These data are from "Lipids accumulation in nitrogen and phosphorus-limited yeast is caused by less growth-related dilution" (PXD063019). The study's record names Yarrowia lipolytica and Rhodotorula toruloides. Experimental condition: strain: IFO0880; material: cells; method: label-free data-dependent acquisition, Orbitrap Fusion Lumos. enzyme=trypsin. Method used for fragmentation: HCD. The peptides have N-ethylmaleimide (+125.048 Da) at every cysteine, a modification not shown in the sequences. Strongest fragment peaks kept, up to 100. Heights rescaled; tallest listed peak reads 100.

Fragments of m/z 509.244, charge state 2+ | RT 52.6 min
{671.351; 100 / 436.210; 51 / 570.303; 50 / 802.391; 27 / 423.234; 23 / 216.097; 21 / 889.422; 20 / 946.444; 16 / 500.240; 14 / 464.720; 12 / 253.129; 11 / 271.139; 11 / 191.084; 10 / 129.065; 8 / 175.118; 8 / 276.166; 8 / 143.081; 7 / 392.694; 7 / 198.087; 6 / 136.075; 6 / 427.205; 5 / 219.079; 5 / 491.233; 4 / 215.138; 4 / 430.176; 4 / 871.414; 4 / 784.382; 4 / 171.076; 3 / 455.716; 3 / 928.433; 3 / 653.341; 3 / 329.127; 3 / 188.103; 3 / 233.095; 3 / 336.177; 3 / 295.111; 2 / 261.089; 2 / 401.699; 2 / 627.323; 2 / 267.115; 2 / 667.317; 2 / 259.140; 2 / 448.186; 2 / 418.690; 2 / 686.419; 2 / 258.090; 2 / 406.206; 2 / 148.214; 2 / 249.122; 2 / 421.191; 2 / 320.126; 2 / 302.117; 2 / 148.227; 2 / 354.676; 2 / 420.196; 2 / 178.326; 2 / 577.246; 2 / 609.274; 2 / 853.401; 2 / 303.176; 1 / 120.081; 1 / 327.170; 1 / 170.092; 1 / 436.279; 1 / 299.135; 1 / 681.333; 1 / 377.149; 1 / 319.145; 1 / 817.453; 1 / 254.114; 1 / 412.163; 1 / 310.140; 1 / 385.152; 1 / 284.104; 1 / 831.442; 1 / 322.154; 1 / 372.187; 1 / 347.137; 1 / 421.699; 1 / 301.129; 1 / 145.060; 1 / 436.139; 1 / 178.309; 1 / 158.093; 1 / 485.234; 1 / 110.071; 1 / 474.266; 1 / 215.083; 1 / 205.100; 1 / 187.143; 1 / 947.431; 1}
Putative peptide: AGSMTFFTR - almost certain
Formula: C45H68N12O13S
Monoisotopic mass: 1016.4750 Da
Explained intensity: 79%
Backbone bonds with an ion: 8 of 8
Protein's organism: Rhodotorula toruloides
Stretches of unproven order: none
Interpreted peaks:
y5+: 671.351
y7-H2O++: 436.210
y4+: 570.303
y6+: 802.391
y3+: 423.234
b3+: 216.097
y7+: 889.422
y8+: 946.444
parent-H2O++: 500.240
y8-H2O++: 464.720
internal SM-CO: 191.084
b2+: 129.065
y1+: 175.118
y2+: 276.166
y6-H2O++: 392.694
b3-H2O+: 198.087
internal SM: 219.079
b5-H2O+: 430.176
y7-H2O+: 871.414
y6-H2O+: 784.382
y8-H2O+: 928.433
y5-H2O+: 653.341
b4-H2O+: 329.127
a3+: 188.103
internal MT: 233.095
y5++: 336.177
y6++: 401.699
y2-NH3+: 259.140
b5+: 448.186
y3-NH3+: 406.206
internal TF: 249.122
internal SMT: 320.126
internal SMT-H2O: 302.117
b6-H2O+: 577.246
F immonium: 120.081
y5-H2O++: 327.170
internal GSMT: 377.149
a4+: 319.145
b4+: 347.137
internal GS: 145.060
y1-NH3+: 158.093
internal MT-H2O: 215.083
internal MT-CO: 205.100